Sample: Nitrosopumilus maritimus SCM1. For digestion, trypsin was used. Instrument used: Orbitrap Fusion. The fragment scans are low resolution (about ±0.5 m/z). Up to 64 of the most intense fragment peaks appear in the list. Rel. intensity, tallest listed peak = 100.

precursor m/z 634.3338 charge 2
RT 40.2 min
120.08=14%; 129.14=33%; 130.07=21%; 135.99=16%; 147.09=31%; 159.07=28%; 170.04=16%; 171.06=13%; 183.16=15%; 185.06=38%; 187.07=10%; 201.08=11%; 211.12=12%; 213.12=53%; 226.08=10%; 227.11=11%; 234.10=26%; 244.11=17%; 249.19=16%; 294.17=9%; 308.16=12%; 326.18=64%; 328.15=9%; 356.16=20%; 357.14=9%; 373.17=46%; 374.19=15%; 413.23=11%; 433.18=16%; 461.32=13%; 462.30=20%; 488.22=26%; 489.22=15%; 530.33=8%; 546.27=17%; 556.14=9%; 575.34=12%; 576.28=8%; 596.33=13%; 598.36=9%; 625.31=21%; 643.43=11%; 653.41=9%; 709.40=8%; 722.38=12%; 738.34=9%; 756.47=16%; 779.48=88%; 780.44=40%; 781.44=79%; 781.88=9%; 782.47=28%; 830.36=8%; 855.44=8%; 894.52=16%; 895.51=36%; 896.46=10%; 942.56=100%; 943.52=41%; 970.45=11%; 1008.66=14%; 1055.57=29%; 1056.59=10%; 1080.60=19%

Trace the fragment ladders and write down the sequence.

The precursor has m/z 634.3338 and charge 2+, which gives a neutral mass of 1266.653 Da.

y ions read from the C-terminal end; the starting point is water plus a proton (19.018):
y1 147.09: +128.07 = K/Q
y2 234.10: +87.01 = S
y4 462.30: +228.20 = maybe D + L/I, or E + V, or M + P, or N + N; order not shown
y5 575.34: +113.04 = L/I
y6 722.38: +147.04 = F
y7 779.48: +57.10 = G
y8 942.56: +163.08 = Y
y9 1055.57: +113.01 = L/I
The last y ion falls 212.09 short of MH+, which corresponds to maybe D + P, or L/I + V; order not shown

Stepping through the b ions from the N-terminus, beginning from a proton (1.007):
b2 213.12: +212.11 = maybe D + P, or L/I + V; order not shown
b3 326.18: +113.06 = L/I
b4 489.22: +163.04 = Y
b5 546.27: +57.05 = G

So far the sequence reads (212.11 Da)LYGFL(228.20 Da)S(K/Q), with masses in place of the unread parts. Mass does not tell L from I, so L stands for either.

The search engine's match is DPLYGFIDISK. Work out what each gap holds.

DP weighs 212.080, for the gap of 212.11.
DI weighs 228.111, for the gap of 228.20.
The whole peptide comes to 1266.650 Da, against 1266.653 measured.

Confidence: very strong, 99%
Annotated peaks: immonium F (120.08), y1-18 (129.14), immonium Y (135.99), y1 (147.09), a2 (185.06), b2 (213.12), y2 (234.10), b3-18 (308.16), b3 (326.18), a4 (461.32), y4 (462.30), b4 (489.22), b5 (546.27), y5 (575.34), precursor-18^2+ (625.31), y6 (722.38), y7 (779.48), y7 M+1 (780.44), y8 (942.56), y8 M+1 (943.52), y9 (1055.57), y9 M+1 (1056.59)